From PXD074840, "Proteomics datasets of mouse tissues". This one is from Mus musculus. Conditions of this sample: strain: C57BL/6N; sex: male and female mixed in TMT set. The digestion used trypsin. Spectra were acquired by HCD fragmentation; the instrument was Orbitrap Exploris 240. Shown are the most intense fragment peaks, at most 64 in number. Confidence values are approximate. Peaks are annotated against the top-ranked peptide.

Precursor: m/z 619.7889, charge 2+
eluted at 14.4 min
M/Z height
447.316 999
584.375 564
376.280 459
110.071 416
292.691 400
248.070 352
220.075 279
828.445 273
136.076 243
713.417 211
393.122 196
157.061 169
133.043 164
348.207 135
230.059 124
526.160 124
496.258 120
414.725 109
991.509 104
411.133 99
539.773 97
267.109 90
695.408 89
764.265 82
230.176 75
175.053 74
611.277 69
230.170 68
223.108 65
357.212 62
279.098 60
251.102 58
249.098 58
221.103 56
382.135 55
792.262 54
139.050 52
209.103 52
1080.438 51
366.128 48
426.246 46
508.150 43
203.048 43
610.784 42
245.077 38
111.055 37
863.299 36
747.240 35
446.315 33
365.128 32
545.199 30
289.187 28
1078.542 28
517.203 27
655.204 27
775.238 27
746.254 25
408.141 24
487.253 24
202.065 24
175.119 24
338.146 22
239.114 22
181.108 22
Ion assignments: {"376.280": "y1 +K[TMT6plex]", "447.316": "y2 +A", "584.375": "y3 +H", "713.417": "y4 +E", "357.212": "y4++", "828.445": "y5 +D", "414.725": "y5++", "991.509": "y6 +Y", "496.258": "y6++", "1078.542": "y7 +S", "539.773": "y7++", "248.070": "b2 +C[Carbamidomethyl]S", "411.133": "b3 +Y", "526.160": "b4 +D", "655.204": "b5 +E", "792.262": "b6 +H", "863.299": "b7 +A", "695.408": "y4-H2O", "348.207": "y4-H2O++", "487.253": "y6-H2O++", "230.059": "b2-H2O", "393.122": "b3-H2O", "508.150": "b4-H2O", "133.043": "a1", "220.075": "a2", "764.265": "a6", "610.784": "prec-H2O++", "611.277": "prec-NH3++", "181.108": "int HA-CO", "209.103": "int HA", "223.108": "int SY-CO", "239.114": "int EH-CO", "245.077": "int DE", "249.098": "int EH-H2O", "251.102": "int SY", "267.109": "int EH", "279.098": "int YD", "338.146": "int EHA", "366.128": "int SYD", "382.135": "int DEH", "408.141": "int YDE", "545.199": "int YDEH", "110.071": "H immonium", "136.076": "Y immonium", "230.170": "tag ion"}
Sequence: C[Carbamidomethyl]SYDEHAK[TMT6plex]
Estimated confidence: 99%
Runners-up: none in contention
Formula: C49[13C]4H80N13[15N]O18S
Monoisotopic mass: 1237.5600 Da